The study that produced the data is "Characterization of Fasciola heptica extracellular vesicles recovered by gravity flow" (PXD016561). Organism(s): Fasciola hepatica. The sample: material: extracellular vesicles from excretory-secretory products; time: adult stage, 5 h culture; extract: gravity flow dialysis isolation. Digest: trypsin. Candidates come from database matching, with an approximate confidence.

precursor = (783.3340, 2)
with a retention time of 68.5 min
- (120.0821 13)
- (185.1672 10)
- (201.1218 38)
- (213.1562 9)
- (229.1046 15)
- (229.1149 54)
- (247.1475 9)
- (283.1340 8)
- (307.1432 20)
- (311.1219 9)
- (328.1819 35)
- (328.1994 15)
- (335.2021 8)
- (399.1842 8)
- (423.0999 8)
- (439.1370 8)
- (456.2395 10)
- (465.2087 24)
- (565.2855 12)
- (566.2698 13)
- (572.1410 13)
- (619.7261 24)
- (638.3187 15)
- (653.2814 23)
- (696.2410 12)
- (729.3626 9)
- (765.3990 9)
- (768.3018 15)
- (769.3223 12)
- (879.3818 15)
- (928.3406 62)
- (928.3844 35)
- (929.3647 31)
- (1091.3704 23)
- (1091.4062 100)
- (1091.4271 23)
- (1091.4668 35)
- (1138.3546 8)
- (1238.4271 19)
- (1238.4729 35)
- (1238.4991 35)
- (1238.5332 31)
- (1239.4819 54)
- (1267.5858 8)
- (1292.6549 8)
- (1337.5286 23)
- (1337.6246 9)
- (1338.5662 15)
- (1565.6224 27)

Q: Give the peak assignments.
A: 307.14 y2 | 465.21 y4 | 566.27 y5 | 653.28 y6 | 768.30 y7 | 928.34 y8 | 1091.41 y9 | 1238.47 y10 | 1337.53 y11 | 229.11 b2 | 328.18 b3 | 638.32 b5 | 201.12 a2 | 213.16 int. IV | 120.08 imm F

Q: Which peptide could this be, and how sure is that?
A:
#1 DIVFYC[Carbamidomethyl]DSTSAC[Carbamidomethyl]K (99%)

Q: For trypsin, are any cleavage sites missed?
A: Zero.

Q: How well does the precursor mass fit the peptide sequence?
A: Expected m/z 783.3342; deviation -0.2 ppm.

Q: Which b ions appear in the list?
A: b2, b3 and b5.

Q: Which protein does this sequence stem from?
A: Merlin/moesin/ezrin/radixin (D915_005937, A0A4E0RBC1), residues 190 to 202.